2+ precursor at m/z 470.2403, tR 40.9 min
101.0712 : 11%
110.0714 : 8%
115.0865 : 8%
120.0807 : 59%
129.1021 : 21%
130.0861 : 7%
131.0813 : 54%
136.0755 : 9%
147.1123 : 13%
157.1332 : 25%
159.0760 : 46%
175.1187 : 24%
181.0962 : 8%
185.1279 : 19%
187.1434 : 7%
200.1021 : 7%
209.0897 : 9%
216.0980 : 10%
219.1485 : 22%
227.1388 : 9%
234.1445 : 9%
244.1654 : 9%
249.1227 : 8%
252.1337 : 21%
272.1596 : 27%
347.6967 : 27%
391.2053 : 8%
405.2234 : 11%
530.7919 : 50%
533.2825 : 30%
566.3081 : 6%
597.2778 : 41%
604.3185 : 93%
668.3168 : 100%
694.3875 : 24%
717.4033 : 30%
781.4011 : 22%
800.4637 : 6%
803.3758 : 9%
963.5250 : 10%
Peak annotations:
y(5)	668.3168
y(5)-CH4SO	604.3185
immonium F	120.0807
a(2)	131.0813
b(2)	159.0760
y(4)	597.2778
y(6)-CH4SO	717.4033
y(4)-CH4SO	533.2825
b(3)	272.1596
int. AI-CO	157.1332
y(1)	175.1187
y(6)	781.4011
int. AI	185.1279
y(3)-CH4SO	405.2234
immonium Q	101.0712
a(3)	244.1654
y(6)^2+	391.2053
int. AQ	200.1021
Putative peptide: SAIAQFM[Oxidation]R
Est. probability: 95%
PTMs: oxidation on M7; Formula: C40H66N12O12S; Mass error: +1.8 ppm; Explained intensity: 67%; Bonds covered: 4 of 7

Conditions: The sample was sourced from Marchantia polymorpha. Sample details: run type: fraction series; material: thallus with rhizoids; pooled conditions: Tak-1, Tak-2, Mpfer-1, Mpmri-1; extract: strong cation exchange fractionation; fraction: SCX fraction 8. The proteins had been digested by trypsin. Data were collected with HCD fragmentation on Q Exactive Plus.